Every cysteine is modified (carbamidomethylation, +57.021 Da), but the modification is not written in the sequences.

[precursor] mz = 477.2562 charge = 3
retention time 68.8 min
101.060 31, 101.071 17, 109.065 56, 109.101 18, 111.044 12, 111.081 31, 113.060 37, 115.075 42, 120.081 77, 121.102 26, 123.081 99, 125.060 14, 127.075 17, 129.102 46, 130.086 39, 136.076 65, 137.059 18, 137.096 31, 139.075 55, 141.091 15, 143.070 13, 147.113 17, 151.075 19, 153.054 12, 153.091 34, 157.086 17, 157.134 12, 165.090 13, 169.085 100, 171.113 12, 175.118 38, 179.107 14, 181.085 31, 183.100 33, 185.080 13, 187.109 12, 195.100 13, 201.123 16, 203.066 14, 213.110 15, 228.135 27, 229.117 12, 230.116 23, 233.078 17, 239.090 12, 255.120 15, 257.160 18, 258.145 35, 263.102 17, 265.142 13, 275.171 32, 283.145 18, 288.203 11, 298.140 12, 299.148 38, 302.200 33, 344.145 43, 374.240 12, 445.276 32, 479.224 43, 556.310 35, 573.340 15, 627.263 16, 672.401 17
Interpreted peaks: {"y1 +K": 147.11, "y2 +Q": 275.17, "y3 +V": 374.24, "y4 +A": 445.28, "y5 +Q": 573.34, "y6 +V": 672.40, "b2 +LD": 229.12, "b3 +D": 344.15, "y1-H2O": 129.10, "y1-NH3": 130.09, "y2-H2O": 257.16, "y2-NH3": 258.15, "y3-NH3^2": 179.11, "y5-NH3": 556.31, "b6-H2O": 627.26, "a2": 201.12, "imm(Q)": 101.07}
Peptide: LDDVDSIVQAVQK [99%]
Modified residues: none; Theoretical neutral mass: 1428.7460 Da; Neutral mass: 1428.747 Da; Order taken from the database: L1-D2, V4-I7

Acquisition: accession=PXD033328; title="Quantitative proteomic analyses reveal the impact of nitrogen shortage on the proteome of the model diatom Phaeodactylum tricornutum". The sample analysed here came from Phaeodactylum tricornutum. The sample: strain: Pt1 CCMP2561; material: cells; time: 7 days. Proteins were subjected to digestion with trypsin. The instrument in this experiment was Q Exactive HF; ions were fragmented by HCD.